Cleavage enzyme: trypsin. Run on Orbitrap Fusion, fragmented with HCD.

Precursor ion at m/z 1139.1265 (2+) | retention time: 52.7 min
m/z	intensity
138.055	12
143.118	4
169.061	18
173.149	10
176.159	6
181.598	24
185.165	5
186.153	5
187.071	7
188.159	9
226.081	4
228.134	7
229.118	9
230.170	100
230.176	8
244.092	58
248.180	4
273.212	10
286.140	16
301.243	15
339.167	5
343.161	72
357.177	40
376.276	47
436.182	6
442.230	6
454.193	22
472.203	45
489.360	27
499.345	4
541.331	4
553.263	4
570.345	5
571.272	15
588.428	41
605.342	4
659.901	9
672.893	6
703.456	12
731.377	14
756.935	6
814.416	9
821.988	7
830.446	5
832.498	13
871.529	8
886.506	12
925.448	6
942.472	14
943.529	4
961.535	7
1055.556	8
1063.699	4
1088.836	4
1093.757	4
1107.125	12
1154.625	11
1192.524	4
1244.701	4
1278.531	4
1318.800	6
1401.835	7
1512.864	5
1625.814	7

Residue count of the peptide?
Residue count: 16.

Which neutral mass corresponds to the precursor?
The neutral mass is 2276.238 Da, from (m/z − 1.00728) × 2.

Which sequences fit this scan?
#1 (ac)-SGGLDVLQM(ox)K(tmt)EEDVLK(tmt), probability 99%

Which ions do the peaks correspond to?
ion	m/z
b2-H2O	169.061
b2	187.071
b3-H2O	226.081
internal GGL	228.134
internal LD	229.118
intact tag	230.170
b3	244.092
internal GLD	286.140
b4-H2O	339.167
internal GGLD	343.161
b4	357.177
y1	376.276
b5-H2O	454.193
b5	472.203
y2	489.360
b6-H2O	553.263
b6	571.272
y3	588.428
y4	703.456
internal K(tmt)EED	731.377
y5	832.498
y6-H2O	943.529
y6	961.535
parent-CH4SO 2+	1107.125
y7	1318.800
y8-CH4SO	1401.835
b13-CH4SO	1625.814

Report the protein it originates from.
Small ribosomal subunit protein uS2 (Rpsa, P38983), residues 2 to 17 (shared; other genes: 1).

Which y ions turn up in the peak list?
y1, y2, y3, y4, y5, y6 and y7.